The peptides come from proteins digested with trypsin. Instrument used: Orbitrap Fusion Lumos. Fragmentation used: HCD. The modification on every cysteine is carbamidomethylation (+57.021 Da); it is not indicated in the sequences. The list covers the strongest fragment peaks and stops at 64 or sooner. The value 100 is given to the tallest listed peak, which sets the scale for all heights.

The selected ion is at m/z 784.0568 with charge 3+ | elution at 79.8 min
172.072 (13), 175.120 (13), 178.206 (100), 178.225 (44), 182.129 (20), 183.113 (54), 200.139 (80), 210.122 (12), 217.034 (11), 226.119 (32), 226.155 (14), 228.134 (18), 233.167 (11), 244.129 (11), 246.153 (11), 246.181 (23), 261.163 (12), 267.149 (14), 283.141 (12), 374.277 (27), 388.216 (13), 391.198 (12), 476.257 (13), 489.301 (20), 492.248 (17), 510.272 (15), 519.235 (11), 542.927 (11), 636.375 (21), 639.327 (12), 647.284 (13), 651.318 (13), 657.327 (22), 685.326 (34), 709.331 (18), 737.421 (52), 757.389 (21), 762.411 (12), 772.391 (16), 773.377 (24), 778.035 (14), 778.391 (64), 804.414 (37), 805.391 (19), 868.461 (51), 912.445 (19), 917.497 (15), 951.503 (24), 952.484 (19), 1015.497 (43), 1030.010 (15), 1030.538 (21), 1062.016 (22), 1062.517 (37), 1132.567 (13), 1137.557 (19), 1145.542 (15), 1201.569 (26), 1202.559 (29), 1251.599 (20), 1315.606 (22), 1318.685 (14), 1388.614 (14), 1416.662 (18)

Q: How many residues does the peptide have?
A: Peptide length = 20 residues.

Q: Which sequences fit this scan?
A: QVGNKFFLTNGEM(ox)MTFDKVK
Estimated confidence: highly likely, 95%
Also possible: QVGNKFFLTNGEMM(ox)TFDKVK, less likely, 5%

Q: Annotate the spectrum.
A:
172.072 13 int GN
175.120 13 unknown
178.206 100 unknown
178.225 44 unknown
182.129 20 unknown
183.113 54 unknown
200.139 80 a2
210.122 12 b2-H2O
217.034 11 unknown
226.119 32 unknown
226.155 14 unknown
228.134 18 b2
233.167 11 unknown
244.129 11 int DK
246.153 11 unknown
246.181 23 y2
261.163 12 unknown
267.149 14 b3-H2O
283.141 12 unknown
374.277 27 y3
388.216 13 unknown
391.198 12 int FDK
476.257 13 unknown
489.301 20 y4
492.248 17 int TFDK
510.272 15 b5-NH3
519.235 11 unknown
542.927 11 unknown
636.375 21 y5
639.327 12 unknown
647.284 13 unknown
651.318 13 unknown
657.327 22 unknown
685.326 34 unknown
709.331 18 unknown
737.421 52 y6
757.389 21 unknown
762.411 12 unknown
772.391 16 unknown
773.377 24 unknown
778.035 14 unknown
778.391 64 precursor-NH3+++
804.414 37 unknown
805.391 19 unknown
868.461 51 y7
912.445 19 y15++
917.497 15 b8-NH3
951.503 24 y8-CH4SO
952.484 19 unknown
1015.497 43 y8
1030.010 15 unknown
1030.538 21 unknown
1062.016 22 y18++
1062.517 37 y18++ isotope
1132.567 13 unknown
1137.557 19 y10-CH4SO
1145.542 15 unknown
1201.569 26 y10
1202.559 29 unknown
1251.599 20 y11-CH4SO
1315.606 22 y11
1318.685 14 unknown
1388.614 14 unknown
1416.662 18 y12